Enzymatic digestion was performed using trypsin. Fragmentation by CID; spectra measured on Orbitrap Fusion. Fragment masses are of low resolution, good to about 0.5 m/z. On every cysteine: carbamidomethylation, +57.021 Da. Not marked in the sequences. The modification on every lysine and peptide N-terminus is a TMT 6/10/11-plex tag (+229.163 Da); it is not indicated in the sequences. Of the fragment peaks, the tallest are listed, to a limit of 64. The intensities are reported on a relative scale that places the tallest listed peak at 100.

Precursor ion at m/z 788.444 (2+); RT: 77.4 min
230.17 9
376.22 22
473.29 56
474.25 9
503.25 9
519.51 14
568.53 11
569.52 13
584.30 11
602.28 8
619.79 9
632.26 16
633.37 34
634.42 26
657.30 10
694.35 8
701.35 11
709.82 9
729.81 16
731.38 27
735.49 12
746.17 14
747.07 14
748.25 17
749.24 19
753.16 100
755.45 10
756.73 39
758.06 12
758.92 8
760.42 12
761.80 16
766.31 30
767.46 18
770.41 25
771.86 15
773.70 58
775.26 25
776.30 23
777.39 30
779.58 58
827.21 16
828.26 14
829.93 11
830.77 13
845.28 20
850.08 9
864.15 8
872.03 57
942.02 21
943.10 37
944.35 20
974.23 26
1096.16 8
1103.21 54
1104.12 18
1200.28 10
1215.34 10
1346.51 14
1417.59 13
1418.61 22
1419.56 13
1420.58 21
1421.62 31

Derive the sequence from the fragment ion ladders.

Taking the precursor at m/z 788.444 with its charge of 2+, we get a neutral mass of 1574.873 Da.

y fragments, read from the C-terminus, starting with one water and one proton (19.018):
y1 376.22: +357.20 = K(+229.16)
y2 473.29: +97.07 = P
y3 602.28: +128.99 = E
y4 731.38: +129.10 = E
y6 944.35: +212.97 = a mass that would fit G + R, or N + V
y 1215.34: +270.99 = a mass that would fit D + R
From the final y ion to the full peptide (MH+): 360.54 = M with the terminal +229.16

We read the b series from the N-terminus, starting from a proton (1.007):
b 632.26: +631.25 = a gap that this step does not resolve
b 746.17: +113.91 = N
b 845.28: +99.11 = V
b 974.23: +128.95 = E
b 1103.21: +128.98 = E
b 1200.28: +97.07 = P
Subtracting water and the last b ion from MH+: 357.59 = K(+229.16)

That gives M[gap 270.99]NVEEPK; these steps do not settle the rest.

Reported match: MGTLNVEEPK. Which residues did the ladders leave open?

270.99 Da is GTL, whose residues add up to 271.153.
The peptide's calculated mass is 1574.874 Da.

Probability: 99%
Explained peaks: y1 at 376.22, y2 at 473.29, y3 at 602.28, y4 at 731.38, y6 at 944.35, y9 at 1215.34, b4 at 632.26, b5 at 746.17, b6 at 845.28, b7 at 974.23, b8 at 1103.21, b9 at 1200.28, y3-H2O at 584.30, b6-H2O at 827.21, parent-H2O++ at 779.58, y2 isotope at 474.25, b8 isotope at 1104.12